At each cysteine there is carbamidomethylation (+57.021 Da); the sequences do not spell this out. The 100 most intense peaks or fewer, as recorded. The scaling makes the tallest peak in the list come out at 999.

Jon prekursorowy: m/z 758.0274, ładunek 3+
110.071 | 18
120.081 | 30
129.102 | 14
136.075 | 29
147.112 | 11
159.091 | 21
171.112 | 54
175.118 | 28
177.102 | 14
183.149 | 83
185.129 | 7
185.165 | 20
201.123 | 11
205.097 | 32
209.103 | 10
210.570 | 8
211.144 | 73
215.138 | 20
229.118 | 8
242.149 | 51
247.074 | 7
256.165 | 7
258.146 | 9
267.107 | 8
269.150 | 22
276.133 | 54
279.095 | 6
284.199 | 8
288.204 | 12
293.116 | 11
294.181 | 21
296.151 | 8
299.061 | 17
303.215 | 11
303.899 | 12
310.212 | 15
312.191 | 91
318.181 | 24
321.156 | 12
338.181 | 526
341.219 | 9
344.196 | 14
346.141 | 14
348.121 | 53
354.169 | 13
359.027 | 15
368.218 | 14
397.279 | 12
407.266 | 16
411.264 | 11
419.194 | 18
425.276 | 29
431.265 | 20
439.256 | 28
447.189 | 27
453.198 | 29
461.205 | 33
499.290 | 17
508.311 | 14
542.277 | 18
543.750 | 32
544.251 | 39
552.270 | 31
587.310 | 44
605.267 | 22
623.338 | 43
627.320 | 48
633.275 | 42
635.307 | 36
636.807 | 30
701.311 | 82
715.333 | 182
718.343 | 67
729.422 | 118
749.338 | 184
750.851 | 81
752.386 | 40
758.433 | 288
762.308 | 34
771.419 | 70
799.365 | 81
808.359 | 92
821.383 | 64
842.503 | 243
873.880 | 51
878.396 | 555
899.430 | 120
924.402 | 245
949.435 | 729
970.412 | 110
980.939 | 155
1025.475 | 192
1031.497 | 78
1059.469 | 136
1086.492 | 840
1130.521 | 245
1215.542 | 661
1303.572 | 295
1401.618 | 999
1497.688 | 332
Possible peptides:
#1 TPILTMDVWEHAYYVDYR (near certain, 99%)
Molecular formula: C106H150N24O30S
Precursor mass error: -2.9 ppm
Share of listed intensity explained: 63%
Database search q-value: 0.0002
Observed mass: 2271.060 Da
Order not shown by the fragments: T1-I3, V15-D16
Fragment ions:
- 1401.618: y10
- 1086.492: y8
- 949.435: y7
- 1215.542: y9
- 878.396: y6
- 338.181: y2
- 924.402: y14++
- 715.333: y5
- 980.939: y15++
- 808.359: y12++
- 312.191: b3
- 183.149: internal PI-CO
- 701.311: y10++
- 750.851: y11++
- 211.144: internal PI
- 171.112: a2
- 348.121: internal TMD
- 873.880: y13++
- 544.251: y8++ iso1
- 461.205: internal LTMD
- 543.750: y8++
- 552.270: y4
- 425.276: b4
- 136.075: Y immonium
- 175.118: y1
- 447.189: internal TMDV
- 159.091: W immonium
- 294.181: b3-H2O
- 215.138: internal LT
- 110.071: H immonium
- 407.266: b4-H2O
- 346.141: internal MDV
- 508.311: b5-H2O
- 397.279: a4
- 321.156: y2-NH3
- 209.103: internal HA
- 284.199: a3
- 267.107: internal EH
- 247.074: internal MD
- 279.095: internal DY

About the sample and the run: organism=Polytomella sp. SAG 198.80. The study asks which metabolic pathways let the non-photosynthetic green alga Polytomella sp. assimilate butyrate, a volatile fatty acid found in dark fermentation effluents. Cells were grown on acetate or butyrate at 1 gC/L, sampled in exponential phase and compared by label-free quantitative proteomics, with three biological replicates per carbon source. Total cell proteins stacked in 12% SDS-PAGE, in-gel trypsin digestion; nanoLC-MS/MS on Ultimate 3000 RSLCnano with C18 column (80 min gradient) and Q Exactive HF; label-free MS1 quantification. Conditions of this sample: strain: SAG 198.80; material: cells; medium: HAP medium with acetate (1 gC/L); time: exponential growth phase. Digestion protease: trypsin. The instrument used was Q Exactive HF.